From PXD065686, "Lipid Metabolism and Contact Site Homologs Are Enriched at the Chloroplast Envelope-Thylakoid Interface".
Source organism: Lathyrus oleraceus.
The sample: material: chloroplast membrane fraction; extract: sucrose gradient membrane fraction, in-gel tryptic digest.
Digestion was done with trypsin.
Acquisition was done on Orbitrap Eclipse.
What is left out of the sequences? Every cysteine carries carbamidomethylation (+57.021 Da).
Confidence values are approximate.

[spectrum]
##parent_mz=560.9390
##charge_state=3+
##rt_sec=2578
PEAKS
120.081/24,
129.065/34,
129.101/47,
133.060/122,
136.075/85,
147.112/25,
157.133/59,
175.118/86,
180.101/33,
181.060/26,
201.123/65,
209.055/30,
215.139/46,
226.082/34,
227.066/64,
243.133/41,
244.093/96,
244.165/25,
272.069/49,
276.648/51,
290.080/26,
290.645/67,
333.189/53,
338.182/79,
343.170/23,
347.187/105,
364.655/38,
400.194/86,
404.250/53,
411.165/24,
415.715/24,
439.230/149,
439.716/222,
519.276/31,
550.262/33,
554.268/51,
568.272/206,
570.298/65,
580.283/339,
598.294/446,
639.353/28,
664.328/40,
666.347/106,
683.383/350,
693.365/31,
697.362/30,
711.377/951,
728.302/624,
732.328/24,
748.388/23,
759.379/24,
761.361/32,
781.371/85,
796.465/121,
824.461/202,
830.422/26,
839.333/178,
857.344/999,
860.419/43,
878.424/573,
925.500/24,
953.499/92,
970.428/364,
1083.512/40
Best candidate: RGEGPTLIECETYR
Match probability: 99%
Other possibilities: none in contention
Calculated monoisotopic mass: 1679.7937 Da; Share of listed intensity explained: 74%; Cleavages seen: 10 of 13; Taxon: Pisum sativum; Measured neutral mass: 1679.795 Da; Stretches of unproven order: R1-E3, P5-T6
Ions assigned: 136.075 Imm-Y | 175.118 y1 | 215.139 TL internal | 226.082 GEG-H2O internal | 243.133 IE internal | 244.093 GEG internal | 272.069 EC-H2O internal | 290.080 EC internal | 290.645 b6-H2O 2+ | 338.182 y2 | 343.170 b3 | 347.187 b7-H2O 2+ | 364.655 y5 2+ | 400.194 b4 | 439.230 y3 | 550.262 y4-H2O | 568.272 y4 | 570.298 a6 | 580.283 b6-H2O | 598.294 b6 | 683.383 a7 | 693.365 b7-H2O | 711.377 b7 | 728.302 y5 | 796.465 a8 | 824.461 b8 | 839.333 y6-H2O | 857.344 y6 | 953.499 b9 | 970.428 y7 | 1083.512 y8